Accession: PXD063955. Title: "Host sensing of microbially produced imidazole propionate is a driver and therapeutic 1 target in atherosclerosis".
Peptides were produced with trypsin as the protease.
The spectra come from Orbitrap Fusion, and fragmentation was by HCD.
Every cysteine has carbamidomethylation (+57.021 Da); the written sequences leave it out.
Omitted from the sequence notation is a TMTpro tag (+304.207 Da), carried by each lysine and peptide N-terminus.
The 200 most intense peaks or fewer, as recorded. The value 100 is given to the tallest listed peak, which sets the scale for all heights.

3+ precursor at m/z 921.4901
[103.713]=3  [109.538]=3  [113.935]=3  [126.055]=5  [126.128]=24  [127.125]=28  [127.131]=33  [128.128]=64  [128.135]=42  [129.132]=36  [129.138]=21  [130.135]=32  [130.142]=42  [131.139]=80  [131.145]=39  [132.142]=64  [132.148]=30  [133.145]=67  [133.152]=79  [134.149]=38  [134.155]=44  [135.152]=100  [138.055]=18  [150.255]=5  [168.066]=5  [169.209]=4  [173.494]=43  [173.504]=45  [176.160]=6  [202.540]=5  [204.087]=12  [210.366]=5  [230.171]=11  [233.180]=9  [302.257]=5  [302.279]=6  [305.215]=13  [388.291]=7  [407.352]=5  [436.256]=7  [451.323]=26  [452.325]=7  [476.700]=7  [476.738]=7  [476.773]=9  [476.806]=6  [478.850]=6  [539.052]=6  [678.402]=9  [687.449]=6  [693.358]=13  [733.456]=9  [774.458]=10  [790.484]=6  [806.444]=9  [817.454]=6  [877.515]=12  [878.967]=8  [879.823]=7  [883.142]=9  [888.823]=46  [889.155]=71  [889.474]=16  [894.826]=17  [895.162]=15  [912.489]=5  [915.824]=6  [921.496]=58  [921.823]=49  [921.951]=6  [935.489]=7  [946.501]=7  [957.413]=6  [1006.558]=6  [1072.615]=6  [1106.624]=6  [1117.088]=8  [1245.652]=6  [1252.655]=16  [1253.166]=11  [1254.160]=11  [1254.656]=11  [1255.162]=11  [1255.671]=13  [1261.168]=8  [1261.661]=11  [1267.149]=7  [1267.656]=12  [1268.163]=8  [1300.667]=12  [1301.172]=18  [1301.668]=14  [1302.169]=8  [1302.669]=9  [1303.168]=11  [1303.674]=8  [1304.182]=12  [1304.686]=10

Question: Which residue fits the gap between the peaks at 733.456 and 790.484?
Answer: A residue mass of 57.021, that of glycine (G), matches the observed gap of 57.028.

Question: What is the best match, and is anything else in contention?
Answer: MQEIEEMEKESGPGQK (near certain, 99%)

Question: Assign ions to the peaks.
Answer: reporter ion at 126.128, reporter ion at 127.125, reporter ion at 127.131, reporter ion at 128.128, reporter ion at 128.135, reporter ion at 129.132, reporter ion at 129.138, reporter ion at 130.135, reporter ion at 130.142, reporter ion at 131.139, reporter ion at 131.145, reporter ion at 132.142, reporter ion at 132.148, reporter ion at 133.145, reporter ion at 133.152, reporter ion at 134.149, reporter ion at 134.155, reporter ion at 135.152, whole tag at 305.215, b1 at 436.256, y1 at 451.323, y1 M+1 at 452.325, b3 at 693.358, y4 at 733.456, y5 at 790.484, b4 at 806.444, y6 at 877.515, b9 2+ at 878.967, p-NH3 3+ at 915.824, p 3+ at 921.496, p 3+ M+1 at 921.823, b5 at 935.489, y7 at 1006.558

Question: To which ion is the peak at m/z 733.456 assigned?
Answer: m/z 733.456 corresponds to y4, i.e. the last 4 residues (PGQK), charge 1+.